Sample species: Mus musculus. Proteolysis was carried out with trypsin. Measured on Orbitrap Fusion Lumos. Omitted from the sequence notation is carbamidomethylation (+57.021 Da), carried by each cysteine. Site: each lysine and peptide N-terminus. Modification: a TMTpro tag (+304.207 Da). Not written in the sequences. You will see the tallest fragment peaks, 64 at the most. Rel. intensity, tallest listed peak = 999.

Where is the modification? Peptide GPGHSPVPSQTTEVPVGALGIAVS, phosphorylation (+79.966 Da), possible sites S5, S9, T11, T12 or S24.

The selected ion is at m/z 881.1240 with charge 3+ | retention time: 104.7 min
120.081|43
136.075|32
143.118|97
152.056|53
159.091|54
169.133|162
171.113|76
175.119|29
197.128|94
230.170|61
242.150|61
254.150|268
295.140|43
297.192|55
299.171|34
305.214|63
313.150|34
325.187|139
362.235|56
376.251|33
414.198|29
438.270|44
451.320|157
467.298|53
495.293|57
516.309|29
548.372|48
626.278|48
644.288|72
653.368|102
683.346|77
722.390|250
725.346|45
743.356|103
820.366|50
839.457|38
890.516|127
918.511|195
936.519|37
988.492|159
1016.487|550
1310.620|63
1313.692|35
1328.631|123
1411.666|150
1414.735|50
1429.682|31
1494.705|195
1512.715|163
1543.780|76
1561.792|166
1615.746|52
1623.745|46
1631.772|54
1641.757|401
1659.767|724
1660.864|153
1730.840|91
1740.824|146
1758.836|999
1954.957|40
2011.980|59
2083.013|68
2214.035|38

The site is S5, and the peptide is written GPGHS(ph)PVPSQTTEVPVGALGIAVS. The ion evidence from b5 at 820.366 and b7 at 1016.487 matches a modified S5 and not a modification on S9. Looking at b5 at 820.366, b7 at 1016.487 and b10 at 1328.631, the match is with S5, not with T11. Fits S5, not T12: b5 at 820.366, b7 at 1016.487 and b10 at 1328.631.

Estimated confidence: high
Identified fragments: b1 (362.235); b3 (516.309); b4 (653.368); b5 (820.366); b7 (1016.487); b10 (1328.631); b11 (1429.682); b13 (1659.767); b14 (1758.836); b16 (1954.957); b17 (2011.980); b18 (2083.013); b5-H3PO4 (722.390); b7-H3PO4 (918.511); b10-H2O (1310.620); b11-H2O (1411.666); b12-H2O (1512.715); b13-H3PO4 (1561.792); b13-H2O (1641.757); b14-H3PO4 (1660.864); b14-H2O (1740.824); a7 (988.492); a13 (1631.772); a14 (1730.840); internal-LG-CO (143.118); internal-PV-CO (169.133); internal-LG (171.113); internal-PV (197.128); internal-GAL (242.150); internal-PVG (254.150); internal-PSQ-H2O (295.140); internal-GALG (299.171); internal-PSQ (313.150); internal-PVGA (325.187); internal-PSQT (414.198); internal-PVGAL (438.270); internal-PVGALG (495.293); internal-PSQTTE (644.288); intact tag (305.214)